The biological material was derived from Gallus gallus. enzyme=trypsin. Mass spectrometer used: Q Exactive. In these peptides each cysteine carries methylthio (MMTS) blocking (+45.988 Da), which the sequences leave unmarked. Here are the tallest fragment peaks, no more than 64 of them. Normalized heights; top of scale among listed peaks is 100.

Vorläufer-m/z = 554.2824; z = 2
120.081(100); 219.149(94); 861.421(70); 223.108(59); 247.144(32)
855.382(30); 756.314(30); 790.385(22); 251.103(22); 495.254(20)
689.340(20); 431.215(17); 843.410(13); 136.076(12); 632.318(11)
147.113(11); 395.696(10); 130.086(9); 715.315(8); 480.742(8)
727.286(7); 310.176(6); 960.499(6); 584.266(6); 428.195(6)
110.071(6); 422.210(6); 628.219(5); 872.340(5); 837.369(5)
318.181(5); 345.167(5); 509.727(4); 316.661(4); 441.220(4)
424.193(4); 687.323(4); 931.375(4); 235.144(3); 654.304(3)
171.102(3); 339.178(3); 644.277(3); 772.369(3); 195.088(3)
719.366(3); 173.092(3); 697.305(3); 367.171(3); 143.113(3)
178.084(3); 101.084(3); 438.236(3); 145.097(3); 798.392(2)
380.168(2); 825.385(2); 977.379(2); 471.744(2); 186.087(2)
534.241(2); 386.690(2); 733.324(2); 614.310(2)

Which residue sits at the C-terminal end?
The residue is lysine (K).

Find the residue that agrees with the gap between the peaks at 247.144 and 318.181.
It works out to 71.037, which fits alanine (A) (residue mass 71.037).

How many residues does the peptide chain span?
Peptide length = 10 residues.

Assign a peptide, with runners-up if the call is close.
FVATGHGQYK 0.99

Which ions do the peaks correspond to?
147.113: y1 | 310.176: y2 | 438.236: y3 | 495.254: y4 | 632.318: y5 | 316.661: y5 2+ | 689.340: y6 | 790.385: y7 | 395.696: y7 2+ | 861.421: y8 | 431.215: y8 2+ | 960.499: y9 | 247.144: b2 | 318.181: b3 | 798.392: b8 | 130.086: y1-NH3 | 772.369: y7-H2O | 386.690: y7-H2O 2+ | 843.410: y8-H2O | 422.210: y8-H2O 2+ | 471.744: y9-H2O 2+ | 219.149: a2 | 145.097: int AT-CO | 173.092: int AT | 186.087: int GQ | 195.088: int GH | 367.171: int ATGH | 380.168: int GHGQ | 110.071: H immonium | 120.081: F immonium | 136.076: Y immonium

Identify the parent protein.
Lymphocyte-specific protein 1 pseudo 1 (LSP1P1, A0A8V1A0S3), residues 428 to 437.